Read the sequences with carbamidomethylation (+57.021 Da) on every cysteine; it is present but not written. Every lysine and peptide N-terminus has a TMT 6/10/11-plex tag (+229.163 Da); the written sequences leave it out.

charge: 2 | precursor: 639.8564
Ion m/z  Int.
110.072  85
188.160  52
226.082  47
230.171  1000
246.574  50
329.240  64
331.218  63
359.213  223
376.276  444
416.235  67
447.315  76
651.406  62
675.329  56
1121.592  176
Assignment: EGPDGFAK [0.99]
Mods: only the fixed ones
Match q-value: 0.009
Source protein: Pyruvate carboxylase (pcxa, A0A0R4IFJ4)
Location: 550-557
Species: Danio rerio
Observed mass: 1277.698 Da
Stretches of unproven order: P3-D4, G5-F6
Fragment assignments: 376.276 (y1 +K) | 447.315 (y2 +A) | 651.406 (y4 +GF) | 359.213 (b1 +E) | 416.235 (b2 +G) | 331.218 (a1) | 230.171 (intact tag)

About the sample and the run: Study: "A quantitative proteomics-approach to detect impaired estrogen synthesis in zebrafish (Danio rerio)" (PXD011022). Species sampled: Danio rerio. Recorded for this sample: material: testis; time: 21 days exposure. Protease: trypsin. The data come from Q Exactive.